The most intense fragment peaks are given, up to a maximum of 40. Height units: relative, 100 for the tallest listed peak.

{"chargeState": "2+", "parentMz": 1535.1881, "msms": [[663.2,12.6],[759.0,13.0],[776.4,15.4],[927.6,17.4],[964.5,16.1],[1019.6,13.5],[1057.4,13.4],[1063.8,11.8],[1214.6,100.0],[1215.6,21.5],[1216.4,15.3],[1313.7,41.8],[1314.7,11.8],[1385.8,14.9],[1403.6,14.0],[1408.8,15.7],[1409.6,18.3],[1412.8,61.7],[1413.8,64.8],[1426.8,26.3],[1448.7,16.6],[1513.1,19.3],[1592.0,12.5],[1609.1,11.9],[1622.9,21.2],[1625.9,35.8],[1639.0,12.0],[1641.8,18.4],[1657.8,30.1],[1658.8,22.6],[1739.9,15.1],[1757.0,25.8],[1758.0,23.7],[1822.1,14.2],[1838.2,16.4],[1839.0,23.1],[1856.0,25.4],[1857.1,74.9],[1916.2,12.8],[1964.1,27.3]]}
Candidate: TSLTEDFSPESSYNVVVSAEGSTGTDDFK - toss-up
Measured neutral mass: 3068.362 Da
Fragment annotation: 776.4 b7-H2O; 927.6 y9; 1214.6 y12; 1215.6 y12 iso1; 1313.7 y13; 1314.7 y13 iso1; 1412.8 y14; 1413.8 y14 iso1; 1426.8 b13-H2O; 1625.9 y16; 1657.8 b15; 1658.8 b15 iso1; 1739.9 b16-NH3; 1757.0 b16; 1758.0 b16 iso1; 1839.0 b17-NH3; 1856.0 b17

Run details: The sample originates from Populus tremula x Populus alba. The sample: strain: INRA 717-1B4; material: leaf; extract: chitin bead affinity pull-down, SDS-PAGE gel slice in-gel tryptic digest. The protein sample was treated with trypsin for digestion. MS used: LTQ Orbitrap Velos. Expect fragment mass errors of up to 0.5 m/z.